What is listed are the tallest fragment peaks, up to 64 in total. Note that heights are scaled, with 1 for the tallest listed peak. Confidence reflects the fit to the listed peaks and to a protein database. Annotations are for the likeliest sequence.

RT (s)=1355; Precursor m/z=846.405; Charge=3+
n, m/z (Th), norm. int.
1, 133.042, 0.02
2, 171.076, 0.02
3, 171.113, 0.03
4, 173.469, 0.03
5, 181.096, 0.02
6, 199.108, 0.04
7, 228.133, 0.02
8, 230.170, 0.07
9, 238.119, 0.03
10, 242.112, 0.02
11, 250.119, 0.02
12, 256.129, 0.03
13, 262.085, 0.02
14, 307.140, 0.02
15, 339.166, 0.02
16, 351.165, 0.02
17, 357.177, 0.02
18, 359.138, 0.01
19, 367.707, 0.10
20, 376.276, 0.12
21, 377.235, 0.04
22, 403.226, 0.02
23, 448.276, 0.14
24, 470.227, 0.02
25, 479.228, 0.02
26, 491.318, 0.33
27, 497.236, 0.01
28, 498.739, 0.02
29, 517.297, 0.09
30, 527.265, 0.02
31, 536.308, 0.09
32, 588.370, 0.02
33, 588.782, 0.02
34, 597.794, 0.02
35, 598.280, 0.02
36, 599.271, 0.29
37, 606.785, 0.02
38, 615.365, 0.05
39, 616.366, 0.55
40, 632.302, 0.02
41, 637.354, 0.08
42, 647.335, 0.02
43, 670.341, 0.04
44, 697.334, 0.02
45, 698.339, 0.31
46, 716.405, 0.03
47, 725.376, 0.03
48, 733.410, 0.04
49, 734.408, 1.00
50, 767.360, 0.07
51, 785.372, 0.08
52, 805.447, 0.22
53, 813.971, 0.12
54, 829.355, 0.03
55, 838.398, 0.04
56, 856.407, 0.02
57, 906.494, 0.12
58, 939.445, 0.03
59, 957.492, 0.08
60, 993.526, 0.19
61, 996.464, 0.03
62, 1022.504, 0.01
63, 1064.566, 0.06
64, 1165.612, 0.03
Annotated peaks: 133.042 = imm C(cam) | 171.113 = int(PT-CO) | 181.096 = int(PT-H2O) | 199.108 = int(PT) | 230.170 = tag ion | 238.119 = int(TGP-H2O) | 256.129 = int(TGP) | 262.085 = int(TC[Carbamidomethyl]) | 357.177 = int(TGPT) | 359.138 = int(PTC[Carbamidomethyl]) | 367.707 = y4²⁺ | 376.276 = y1 | 377.235 = b1 | 403.226 = y5²⁺ | 448.276 = b2 | 536.308 = y2 | 599.271 = b3 | 637.354 = y3 | 670.341 = a4 | 698.339 = b4 | 734.408 = y4 | 767.360 = b5-H2O | 785.372 = b5 | 805.447 = y5 | 838.398 = b6-H2O | 856.407 = b6 | 906.494 = y6 | 939.445 = b7-H2O | 993.526 = y7 | 996.464 = b8-H2O | 1064.566 = y8 | 1165.612 = y9
Peptide candidates: {"[TMT6plex]-FAC[Trioxidation]VSATGPTC[Carbamidomethyl]TASTAPTC[Carbamidomethyl]K[TMT6plex]": "fairly high"}
Molecular formula: C99[13C]8H175N25[15N]2O37S3
Calculated monoisotopic mass: 2536.2013 Da
From protein: Uncharacterized protein (CHLRE_09g392867v5, A0A2K3DCH9)
Species: Chlamydomonas reinhardtii
Precursor neutral mass: 2536.193 Da

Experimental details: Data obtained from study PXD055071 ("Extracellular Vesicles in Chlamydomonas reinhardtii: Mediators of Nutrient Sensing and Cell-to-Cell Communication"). This one is from Chlamydomonas reinhardtii. Sample conditions: material: extracellular vesicles from culture medium. The peptides come from proteins digested with trypsin. MS/MS on Orbitrap Fusion, fragmentation by HCD.